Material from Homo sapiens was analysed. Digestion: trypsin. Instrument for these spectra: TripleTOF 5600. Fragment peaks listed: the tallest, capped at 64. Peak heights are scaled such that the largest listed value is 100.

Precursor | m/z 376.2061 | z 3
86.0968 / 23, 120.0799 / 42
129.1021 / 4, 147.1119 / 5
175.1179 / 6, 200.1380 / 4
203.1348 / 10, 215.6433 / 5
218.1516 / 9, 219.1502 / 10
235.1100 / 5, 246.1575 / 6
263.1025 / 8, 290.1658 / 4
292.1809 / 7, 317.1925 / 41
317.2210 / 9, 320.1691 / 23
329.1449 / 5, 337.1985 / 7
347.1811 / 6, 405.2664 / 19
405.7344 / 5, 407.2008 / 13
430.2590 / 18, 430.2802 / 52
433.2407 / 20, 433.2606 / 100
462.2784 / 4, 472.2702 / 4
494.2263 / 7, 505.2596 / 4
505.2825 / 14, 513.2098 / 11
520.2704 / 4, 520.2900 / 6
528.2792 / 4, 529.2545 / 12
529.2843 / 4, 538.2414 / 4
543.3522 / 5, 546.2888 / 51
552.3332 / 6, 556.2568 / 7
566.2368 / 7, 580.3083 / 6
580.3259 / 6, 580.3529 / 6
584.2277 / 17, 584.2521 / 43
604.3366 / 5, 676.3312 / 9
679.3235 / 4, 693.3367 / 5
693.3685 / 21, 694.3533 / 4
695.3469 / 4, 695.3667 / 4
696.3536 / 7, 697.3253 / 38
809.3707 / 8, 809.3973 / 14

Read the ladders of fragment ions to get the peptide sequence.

Neutral precursor mass: 1125.596 Da, from m/z 376.2061 at charge 3+.

For the y series, read from the C-terminus and start from water plus a proton (19.018):
y1 175.1179: +156.1001 = R
y2 246.1575: +71.0396 = A
y3 317.1925: +71.0350 = A
y4 430.2802: +113.0877 = L/I
y5 543.3522: +113.0720 = L/I
Delta mass, final y ion to intact peptide (MH+): 583.25 = a stretch of undetermined residues

The b-ion series, read from the N-terminus, with a start of 1.007 (one proton):
b 513.2098: +512.2025 = a stretch of undetermined residues
b 584.2521: +71.0423 = A
b 697.3253: +113.0732 = L/I

Reading, N- to C-terminus: <512.2025>ALLAAR (unresolved stretches are given as masses). L stands for leucine or isoleucine, which have the same mass.

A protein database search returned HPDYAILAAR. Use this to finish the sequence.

512.2025 Da is HPDY, whose residues add up to 512.202.
The peptide's calculated mass is 1125.593 Da.

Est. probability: 0.99
Annotated peaks:
y1 175.1179
y2 246.1575
y3 317.1925
y4 430.2802
y4++ 215.6433
y5 543.3522
b4 513.2098
b5 584.2521
b6 697.3253
b5-H2O 566.2368
b6-H2O 679.3235
imm. L/I 86.0968